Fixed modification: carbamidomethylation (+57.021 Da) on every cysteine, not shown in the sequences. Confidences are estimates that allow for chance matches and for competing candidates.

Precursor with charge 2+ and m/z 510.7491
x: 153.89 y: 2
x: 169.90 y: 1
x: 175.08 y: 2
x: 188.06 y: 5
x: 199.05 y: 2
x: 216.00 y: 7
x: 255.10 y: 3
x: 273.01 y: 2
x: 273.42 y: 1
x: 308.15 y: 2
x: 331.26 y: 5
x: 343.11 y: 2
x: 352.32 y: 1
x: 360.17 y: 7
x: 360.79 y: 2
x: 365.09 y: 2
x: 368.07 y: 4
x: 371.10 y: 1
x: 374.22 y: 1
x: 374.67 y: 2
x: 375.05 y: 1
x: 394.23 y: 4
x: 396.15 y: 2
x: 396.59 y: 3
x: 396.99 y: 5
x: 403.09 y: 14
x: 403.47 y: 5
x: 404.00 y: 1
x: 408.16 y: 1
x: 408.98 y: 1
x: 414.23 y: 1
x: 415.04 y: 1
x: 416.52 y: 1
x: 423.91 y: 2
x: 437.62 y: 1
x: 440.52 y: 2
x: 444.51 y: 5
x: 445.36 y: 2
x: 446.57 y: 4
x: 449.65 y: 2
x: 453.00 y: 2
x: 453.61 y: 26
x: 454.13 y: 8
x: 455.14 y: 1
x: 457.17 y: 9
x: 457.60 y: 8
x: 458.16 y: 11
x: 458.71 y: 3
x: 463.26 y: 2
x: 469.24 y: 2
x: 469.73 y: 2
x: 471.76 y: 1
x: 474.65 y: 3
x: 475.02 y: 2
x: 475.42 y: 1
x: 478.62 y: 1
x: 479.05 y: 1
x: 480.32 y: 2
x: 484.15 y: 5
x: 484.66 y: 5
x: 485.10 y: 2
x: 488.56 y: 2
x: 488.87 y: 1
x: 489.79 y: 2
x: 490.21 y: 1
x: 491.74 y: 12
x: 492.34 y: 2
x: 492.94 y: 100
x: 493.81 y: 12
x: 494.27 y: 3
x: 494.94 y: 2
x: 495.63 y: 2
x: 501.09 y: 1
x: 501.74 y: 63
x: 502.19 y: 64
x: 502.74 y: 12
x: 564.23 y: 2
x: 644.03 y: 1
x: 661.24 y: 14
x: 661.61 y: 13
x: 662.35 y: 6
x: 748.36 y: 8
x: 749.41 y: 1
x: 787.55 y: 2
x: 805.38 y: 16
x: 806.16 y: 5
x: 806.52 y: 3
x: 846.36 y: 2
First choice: NTGSPTCKR (prob. 99%)
Chemical formula: C39H69N15O15S | Mass error: +1.8 ppm | Intensity explained: 34% | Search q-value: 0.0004 | Neutral mass: 1019.484 Da | Order taken from the database: C7-K8
Assigned peaks:
precursor-H2O++	502.19
y8++	453.61
y7	805.38
y5	661.24
y7++	403.09
b5	457.17
y6	748.36
b2	216.00
b4	360.17
a2	188.06
y5++	331.26
b3-H2O	255.10
y1	175.08
b3	273.01
y4	564.23
y3	463.26
y6 M+1	749.41

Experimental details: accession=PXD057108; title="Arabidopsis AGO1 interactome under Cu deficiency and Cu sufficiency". Origin (species): Arabidopsis thaliana. The sample: strain: Col-0; material: seedlings; time: 12 days growth; extract: Strep-Tactin affinity purification of TST-AGO1 complexes. Digested with trypsin. The peptide ions were fragmented by CID; the mass spectrometer was Orbitrap Fusion. MS2 resolution: low (0.5 m/z tolerance).